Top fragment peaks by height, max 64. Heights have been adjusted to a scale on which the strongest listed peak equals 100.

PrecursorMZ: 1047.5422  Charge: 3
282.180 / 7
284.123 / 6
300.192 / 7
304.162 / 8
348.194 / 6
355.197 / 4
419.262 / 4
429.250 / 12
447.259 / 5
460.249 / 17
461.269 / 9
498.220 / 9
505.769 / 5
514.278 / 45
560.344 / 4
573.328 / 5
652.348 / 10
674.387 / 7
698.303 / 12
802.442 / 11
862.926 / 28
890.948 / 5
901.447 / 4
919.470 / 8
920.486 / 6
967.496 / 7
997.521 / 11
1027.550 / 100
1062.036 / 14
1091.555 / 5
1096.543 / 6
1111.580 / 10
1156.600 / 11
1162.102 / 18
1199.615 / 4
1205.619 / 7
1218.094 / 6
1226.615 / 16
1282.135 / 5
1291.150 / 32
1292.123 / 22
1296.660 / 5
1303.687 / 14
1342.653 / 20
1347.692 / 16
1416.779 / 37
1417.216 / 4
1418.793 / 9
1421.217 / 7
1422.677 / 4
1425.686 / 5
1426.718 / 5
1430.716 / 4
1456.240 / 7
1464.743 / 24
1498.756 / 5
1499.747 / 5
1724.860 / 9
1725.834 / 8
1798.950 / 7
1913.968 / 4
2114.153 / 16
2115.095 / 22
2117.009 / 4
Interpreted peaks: 304.16 y2 +ER; 460.25 y4 +GV; 573.33 y5 +I; 674.39 y6 +T; 802.44 y7 +Q; 1027.55 y9 +PQ; 514.28 y9^2; 1156.60 y10 +E; 1342.65 y12 +DA; 1498.76 y14 +GV; 1724.86 y16 +PE; 862.93 y16^2; 997.52 y18^2 +RL; 1062.04 y19^2 +E; 1111.58 y20^2 +V; 1162.10 y21^2 +T; 1226.62 y22^2 +E; 1291.15 y23^2 +E; 1347.69 y24^2 +L; 1421.22 y25^2 +F; 1464.74 y26^2 +S; 300.19 b3 +LVS; 447.26 b4 +F; 560.34 b5 +L; 919.47 b8 +EET; 1303.69 b11 +VER; 652.35 b11^2; 1416.78 b12 +L; 1798.95 b16; 1913.97 b17 +D; 505.77 y9-17^2; 1218.09 y22-17^2; 1282.14 y23-18^2; 1456.24 y26-17^2; 282.18 b3-18; 429.25 b4-18; 419.26 a4; 284.12 int. PEG; 348.19 int. SFL; 498.22 int. PEGVD; 1499.75 y14 isotope
Likeliest peptide: LVSFLEETVERLPEGVDAEPQQTIGVER
Conf.: 99%
Modified residues: none; Elemental formula: C137H222N36O48; Precursor error: +0.3 ppm; Bonds covered: 21 of 27; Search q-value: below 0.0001; From protein: ATP-dependent Clp protease, ATP-binding subunit ClpA (clpA, Q1CZL2); Location: 62-89; Measured neutral mass: 3139.605 Da; Order not shown by the fragments: L1-V2, P13-E14, G15-V16, P20-Q21, G25-V26, E27-R28

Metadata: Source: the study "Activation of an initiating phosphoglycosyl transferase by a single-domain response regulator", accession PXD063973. Origin (species): Myxococcus xanthus DK 1622. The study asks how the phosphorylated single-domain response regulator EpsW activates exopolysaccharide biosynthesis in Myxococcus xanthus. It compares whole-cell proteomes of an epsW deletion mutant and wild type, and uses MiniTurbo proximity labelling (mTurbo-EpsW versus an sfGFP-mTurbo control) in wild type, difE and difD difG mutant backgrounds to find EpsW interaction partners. Sample details: strain: DK1622 background; material: cells. The proteins underwent trypsin digestion. Instrument: Orbitrap Exploris 480; fragmentation: HCD.